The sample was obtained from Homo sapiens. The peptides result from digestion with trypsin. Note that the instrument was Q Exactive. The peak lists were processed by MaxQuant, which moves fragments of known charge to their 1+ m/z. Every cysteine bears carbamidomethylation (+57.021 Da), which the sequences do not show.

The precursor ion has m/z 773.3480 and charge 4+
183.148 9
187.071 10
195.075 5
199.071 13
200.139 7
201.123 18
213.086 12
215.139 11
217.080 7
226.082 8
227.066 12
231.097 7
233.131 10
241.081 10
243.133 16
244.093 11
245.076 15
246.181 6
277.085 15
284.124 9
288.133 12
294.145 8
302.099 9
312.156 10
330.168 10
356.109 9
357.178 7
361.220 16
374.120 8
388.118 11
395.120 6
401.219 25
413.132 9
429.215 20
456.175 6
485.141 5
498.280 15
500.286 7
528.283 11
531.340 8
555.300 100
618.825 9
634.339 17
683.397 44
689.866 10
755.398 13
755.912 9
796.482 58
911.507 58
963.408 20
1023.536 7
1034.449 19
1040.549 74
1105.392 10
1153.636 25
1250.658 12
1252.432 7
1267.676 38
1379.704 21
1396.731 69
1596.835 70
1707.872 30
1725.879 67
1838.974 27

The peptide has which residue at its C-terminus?
The residue is arginine (R).

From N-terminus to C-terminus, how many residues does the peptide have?
27 residues.

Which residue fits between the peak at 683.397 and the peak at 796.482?
A gap of 113.085 fits leucine or isoleucine (L/I), residue mass 113.084.

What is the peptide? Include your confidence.
ATEDGEEDEEM(ox)IESIENLEDLKGHSVR
Match probability: 0.99
Competing matches: none

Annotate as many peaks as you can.
187.071: int(GE)
199.071: int(ES-H2O)
201.123: int(SI)
213.086: int(TE-H2O)
215.139: int(IE-CO)
217.080: int(ES)
226.082: int(EN-H2O)
227.066: int(ED-H2O)
231.097: int(TE)
243.133: int(IE)
244.093: int(EN)
245.076: int(ED)
277.085: int(EM(ox))
284.124: b3-H2O+
302.099: int(EDG)
312.156: int(IES-H2O)
330.168: int(IES)
356.109: int(EED-H2O)
357.178: int(IEN)
361.220: y3+
374.120: int(EED)
456.175: b5-H2O+
498.280: y4+
555.300: y5+
634.339: y11++
683.397: y6+
689.866: y12-H2O++
755.398: y13++
796.482: y7+
911.507: y8+
1040.549: y9+
1105.392: b10+
1153.636: y10+
1250.658: y11-NH3+
1267.676: y11+
1379.704: y12-NH3+
1396.731: y12+
1596.835: y14+
1707.872: y15-H2O+
1725.879: y15+
1838.974: y16+

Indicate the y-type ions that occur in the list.
y3, y4, y5, y6, y7, y8, y9, y10, y11, y12, y13, y14, y15 and y16.

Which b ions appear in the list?
b10.

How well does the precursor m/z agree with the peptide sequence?
Calculated m/z: 773.3478; error: +0.3 ppm.

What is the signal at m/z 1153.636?
It is y10+ at m/z 1153.636: the last 10 residues (LEDLKGHSVR), charge 1+.